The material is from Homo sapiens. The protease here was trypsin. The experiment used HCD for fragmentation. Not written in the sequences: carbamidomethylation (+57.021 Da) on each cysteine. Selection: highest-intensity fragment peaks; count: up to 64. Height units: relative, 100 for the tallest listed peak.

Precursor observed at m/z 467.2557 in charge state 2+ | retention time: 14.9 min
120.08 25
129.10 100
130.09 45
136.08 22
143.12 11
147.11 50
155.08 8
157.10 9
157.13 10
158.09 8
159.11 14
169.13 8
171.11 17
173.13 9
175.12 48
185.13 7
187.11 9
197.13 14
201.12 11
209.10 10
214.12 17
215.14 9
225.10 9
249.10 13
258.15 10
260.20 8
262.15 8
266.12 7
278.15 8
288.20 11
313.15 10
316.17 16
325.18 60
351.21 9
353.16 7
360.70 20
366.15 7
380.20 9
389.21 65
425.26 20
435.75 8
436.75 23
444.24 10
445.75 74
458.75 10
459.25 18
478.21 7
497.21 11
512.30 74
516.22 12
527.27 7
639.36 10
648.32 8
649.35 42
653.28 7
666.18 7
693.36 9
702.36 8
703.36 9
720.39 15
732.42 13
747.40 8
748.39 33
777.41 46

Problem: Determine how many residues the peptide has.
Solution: Its length is 8 residues.

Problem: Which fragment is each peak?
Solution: 175.12 (y1 +R), 288.20 (y2 +I), 425.26 (y3 +H), 512.30 (y4 +S), 649.35 (y5 +H), 325.18 (y5(2+)), 720.39 (y6 +A), 360.70 (y6(2+)), 777.41 (y7 +G), 389.21 (y7(2+)), 157.10 (b1 +[+43.0058]-I), 214.12 (b2 +G), 158.09 (y1-NH3), 316.17 (y5-H2O(2+)), 703.36 (y6-NH3), 129.10 (a1), 209.10 (int AH), 225.10 (int HS), 266.12 (int GAH), 353.16 (int GAHS)

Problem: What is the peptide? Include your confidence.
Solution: [+43.0058]-IGAHSHIR (almost certain, 99%)

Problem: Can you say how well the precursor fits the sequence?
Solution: We calculate m/z 467.2543, so the error is +3.0 ppm.

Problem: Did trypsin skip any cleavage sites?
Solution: Zero missed sites.